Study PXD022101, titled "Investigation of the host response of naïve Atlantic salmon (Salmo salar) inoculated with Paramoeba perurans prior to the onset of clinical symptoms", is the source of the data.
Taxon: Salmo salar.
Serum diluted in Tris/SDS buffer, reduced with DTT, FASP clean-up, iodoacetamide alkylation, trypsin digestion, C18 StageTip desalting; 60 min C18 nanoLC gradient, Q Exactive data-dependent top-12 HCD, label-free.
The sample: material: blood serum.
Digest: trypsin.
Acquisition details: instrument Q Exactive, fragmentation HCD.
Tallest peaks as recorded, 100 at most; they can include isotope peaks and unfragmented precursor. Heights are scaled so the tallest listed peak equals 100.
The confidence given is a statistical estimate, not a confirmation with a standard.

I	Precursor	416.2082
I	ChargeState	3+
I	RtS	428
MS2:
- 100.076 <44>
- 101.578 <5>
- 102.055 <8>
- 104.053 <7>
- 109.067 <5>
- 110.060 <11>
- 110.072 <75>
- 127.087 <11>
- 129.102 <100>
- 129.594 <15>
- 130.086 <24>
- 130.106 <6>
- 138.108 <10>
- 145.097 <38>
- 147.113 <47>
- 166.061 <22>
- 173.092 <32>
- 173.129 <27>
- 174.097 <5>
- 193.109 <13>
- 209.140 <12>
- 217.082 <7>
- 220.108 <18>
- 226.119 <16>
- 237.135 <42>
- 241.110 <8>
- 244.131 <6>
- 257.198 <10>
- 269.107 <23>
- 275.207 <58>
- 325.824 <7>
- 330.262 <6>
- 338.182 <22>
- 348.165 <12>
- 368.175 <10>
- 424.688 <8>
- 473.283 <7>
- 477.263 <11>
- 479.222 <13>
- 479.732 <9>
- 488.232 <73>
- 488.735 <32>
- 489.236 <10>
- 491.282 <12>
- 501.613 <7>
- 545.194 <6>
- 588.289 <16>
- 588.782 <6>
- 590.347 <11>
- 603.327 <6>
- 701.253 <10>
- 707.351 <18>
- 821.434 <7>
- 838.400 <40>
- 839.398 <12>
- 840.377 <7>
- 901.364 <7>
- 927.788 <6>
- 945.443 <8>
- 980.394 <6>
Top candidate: ATVHMSETDKK
Reliability: almost certain, 99%
Mods: none | Calculated mass: 1245.6023 Da | Intensity explained: 72% | Backbone bonds with an ion: 8 of 10 | Protein: Kininogen (LOC106584303, A0A1S3PBB7)
Interpreted peaks:
* 129.102 = y1-H2O+
* 110.072 = H immonium
* 488.232 = y8++
* 275.207 = y2+
* 147.113 = y1+
* 237.135 = int. VH
* 838.400 = y7+
* 145.097 = a2+
* 488.735 = y8++ 13C
* 173.092 = b2+
* 130.086 = y1-NH3+
* 269.107 = int. HM
* 338.182 = int. TVH
* 707.351 = y6+
* 588.289 = y10++
* 129.594 = y2-NH3++
* 479.222 = y8-H2O++
* 839.398 = y7+ 13C
* 209.140 = int. VH-CO
* 491.282 = y4+
* 489.236 = y8++ 13C2
* 257.198 = y2-H2O+
* 138.108 = y2++
* 368.175 = int. VHM
* 241.110 = int. HM-CO
* 102.055 = E immonium
* 217.082 = int. SE
* 104.053 = M immonium
* 325.824 = y8+++
* 244.131 = int. DK
* 130.106 = y1-H2O+ 13C
* 174.097 = b2+ 13C